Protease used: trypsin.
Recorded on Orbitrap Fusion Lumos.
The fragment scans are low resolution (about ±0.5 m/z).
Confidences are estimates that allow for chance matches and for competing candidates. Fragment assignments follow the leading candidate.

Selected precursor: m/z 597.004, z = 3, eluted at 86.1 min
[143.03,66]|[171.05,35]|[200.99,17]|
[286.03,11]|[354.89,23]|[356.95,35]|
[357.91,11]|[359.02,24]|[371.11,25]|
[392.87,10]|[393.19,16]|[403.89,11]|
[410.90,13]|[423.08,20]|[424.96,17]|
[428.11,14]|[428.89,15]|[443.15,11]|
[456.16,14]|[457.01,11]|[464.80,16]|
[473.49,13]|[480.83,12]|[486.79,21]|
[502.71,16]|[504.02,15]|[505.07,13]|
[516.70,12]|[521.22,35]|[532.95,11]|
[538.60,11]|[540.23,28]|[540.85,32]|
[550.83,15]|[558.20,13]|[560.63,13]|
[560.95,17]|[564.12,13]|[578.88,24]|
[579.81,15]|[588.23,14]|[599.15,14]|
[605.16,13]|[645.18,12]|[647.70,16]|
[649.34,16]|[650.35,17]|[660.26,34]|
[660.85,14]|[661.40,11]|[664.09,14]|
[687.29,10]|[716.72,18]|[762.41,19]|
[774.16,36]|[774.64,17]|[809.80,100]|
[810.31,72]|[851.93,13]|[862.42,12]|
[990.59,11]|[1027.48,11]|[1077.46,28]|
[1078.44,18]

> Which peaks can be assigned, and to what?
393.19,y3
521.22,y4
649.34,y5
762.41,y6
990.59,y8
1077.46,y9
660.26,y11++
774.16,y13++
809.80,y14++
171.05,b2
356.95,b7++
464.80,b9++
1027.48,b10
143.03,a2
1078.44,y9 13C

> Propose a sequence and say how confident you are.
AVADINKSEVIKQFAR
Conf.: almost certain